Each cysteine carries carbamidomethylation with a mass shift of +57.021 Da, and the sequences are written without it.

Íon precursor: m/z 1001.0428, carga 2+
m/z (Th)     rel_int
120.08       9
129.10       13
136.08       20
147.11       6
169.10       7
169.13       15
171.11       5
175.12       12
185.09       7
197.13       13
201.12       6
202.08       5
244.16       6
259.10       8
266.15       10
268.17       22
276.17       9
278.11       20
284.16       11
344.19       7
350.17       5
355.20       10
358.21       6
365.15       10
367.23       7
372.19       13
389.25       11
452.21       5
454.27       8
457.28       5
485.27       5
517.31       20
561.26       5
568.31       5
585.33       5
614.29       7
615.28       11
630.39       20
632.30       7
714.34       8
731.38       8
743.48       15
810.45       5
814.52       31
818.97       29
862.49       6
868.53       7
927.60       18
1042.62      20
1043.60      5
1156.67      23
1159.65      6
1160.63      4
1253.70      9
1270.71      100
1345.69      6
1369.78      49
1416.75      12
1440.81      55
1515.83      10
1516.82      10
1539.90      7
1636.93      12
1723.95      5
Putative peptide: YNSPVAVNNDIALLQLTR
Confidence: confident, 99%
Other candidates: none in contention
Modifications: none
Formula: C88H145N25O28
Monoisotopic mass: 2000.0691 Da
Precursor mass error: +1.0 ppm
Backbone bonds with an ion: 16 of 17
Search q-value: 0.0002
Residues the ladder does not order: Y1-N2
Peak identities:
  1270.71 y(11)
  1440.81 y(13)
  1369.78 y(12)
  814.52 y(7)
  818.97 y(15) 2+
  1156.67 y(10)
  268.17 internal-PVA
  136.08 imm Y
  1042.62 y(9)
  278.11 b(2)
  517.31 y(4)
  630.39 y(5)
  927.60 y(8)
  169.13 internal-PV-CO
  743.48 y(6)
  197.13 internal-PV
  175.12 y(1)
  1636.93 y(15)
  284.16 internal-SPV
  389.25 y(3)
  615.28 b(6)-NH3
  365.15 b(3)
  355.20 internal-SPVA
  266.15 internal-SPV-H2O
  276.17 y(2)
  1253.70 y(11)-NH3
  714.34 b(7)-NH3
  731.38 b(7)
  614.29 b(6)-H2O
  367.23 internal-PVAV
  185.09 internal-SP
  632.30 b(6)
  1539.90 y(14)
  862.49 y(16) 2+
  202.08 internal-NS
  171.11 internal-VA
  561.26 b(5)

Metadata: The protease here was trypsin. Fragmentation mode: HCD.